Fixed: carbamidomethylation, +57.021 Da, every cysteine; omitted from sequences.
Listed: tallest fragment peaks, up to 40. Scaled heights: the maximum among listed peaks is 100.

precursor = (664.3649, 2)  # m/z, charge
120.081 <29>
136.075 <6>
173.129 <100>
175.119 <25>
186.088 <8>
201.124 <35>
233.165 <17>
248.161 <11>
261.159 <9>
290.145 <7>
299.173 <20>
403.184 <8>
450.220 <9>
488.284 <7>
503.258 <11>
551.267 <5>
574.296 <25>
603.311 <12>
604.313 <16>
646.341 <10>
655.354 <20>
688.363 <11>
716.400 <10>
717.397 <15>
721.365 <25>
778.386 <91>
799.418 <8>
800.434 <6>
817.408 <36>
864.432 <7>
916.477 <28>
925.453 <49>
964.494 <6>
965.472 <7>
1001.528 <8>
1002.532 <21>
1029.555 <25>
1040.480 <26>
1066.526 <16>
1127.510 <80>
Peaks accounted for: {"y1+": 175.119, "b2+": 186.088, "b3+": 299.173, "y4+": 488.284, "p-H2O++": 655.354, "y6+": 688.363, "y7+": 817.408, "y8+": 916.477, "y9+": 1029.555}
Candidate: QGILVEAEALER
Conf.: high
Other contenders: none
Mods: none
Formula: C57H98N16O20
Precursor error: +0.7 ppm
Share of listed intensity explained: 21%
Bond coverage: 7 of 11
Taxon: Mycobacterium tuberculosis
Order not shown by the fragments: Q1-G2, A7-E8, A9-E11
Probably mixed in: SLSDFGFANVDR (2+), giving b2+ 201.124, y2+ 290.145, b4+ 403.184, y4+ 503.258, y5+ 574.296, y6+ 721.365, y7+ 778.386, y8+ 925.453, y9+ 1040.480, y10+ 1127.510

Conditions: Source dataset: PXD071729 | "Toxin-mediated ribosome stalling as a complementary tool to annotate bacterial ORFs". The specimen is from Mycobacterium tuberculosis H37Rv. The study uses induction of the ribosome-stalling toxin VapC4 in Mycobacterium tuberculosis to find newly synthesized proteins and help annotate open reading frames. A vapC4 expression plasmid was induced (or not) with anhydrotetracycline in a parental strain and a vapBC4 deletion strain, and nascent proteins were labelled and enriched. Proteins were cut into peptides with trypsin. Mass spectrometer used: Orbitrap Eclipse.